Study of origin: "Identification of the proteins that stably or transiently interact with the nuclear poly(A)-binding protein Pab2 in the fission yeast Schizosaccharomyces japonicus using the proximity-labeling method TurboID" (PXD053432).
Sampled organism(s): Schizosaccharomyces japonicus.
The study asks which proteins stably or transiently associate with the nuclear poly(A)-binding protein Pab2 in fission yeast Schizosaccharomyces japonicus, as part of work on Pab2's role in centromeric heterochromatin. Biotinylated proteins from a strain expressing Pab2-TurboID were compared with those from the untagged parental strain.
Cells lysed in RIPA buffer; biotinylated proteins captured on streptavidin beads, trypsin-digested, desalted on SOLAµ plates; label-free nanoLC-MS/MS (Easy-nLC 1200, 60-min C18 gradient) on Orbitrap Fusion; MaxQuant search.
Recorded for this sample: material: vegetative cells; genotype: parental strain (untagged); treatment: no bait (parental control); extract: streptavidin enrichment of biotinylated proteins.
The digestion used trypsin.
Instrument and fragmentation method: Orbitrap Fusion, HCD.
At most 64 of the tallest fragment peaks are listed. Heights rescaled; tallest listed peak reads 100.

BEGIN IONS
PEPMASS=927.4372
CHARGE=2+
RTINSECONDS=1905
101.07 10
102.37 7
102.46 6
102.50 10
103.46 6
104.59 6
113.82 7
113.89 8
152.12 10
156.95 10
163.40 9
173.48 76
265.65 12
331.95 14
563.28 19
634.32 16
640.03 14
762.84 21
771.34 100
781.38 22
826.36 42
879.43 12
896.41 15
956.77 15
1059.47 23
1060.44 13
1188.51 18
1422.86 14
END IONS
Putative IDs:
- LAQPQQEYDFASSNQK, 90%
Calculated monoisotopic mass: 1852.8592 Da
Precursor mass error: +0.4 ppm
Explained intensity: 54%
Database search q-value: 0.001
Protein's organism: Schizosaccharomyces japonicus
Measured neutral mass: 1852.860 Da
Assigned peaks: 563.28: y5; 634.32: y6; 781.38: y7; 896.41: y8; 1059.47: y9; 1188.51: y10; 771.34: y13(2+); 762.84: y13-NH3(2+); 826.36: y14-H2O(2+); 101.07: immonium Q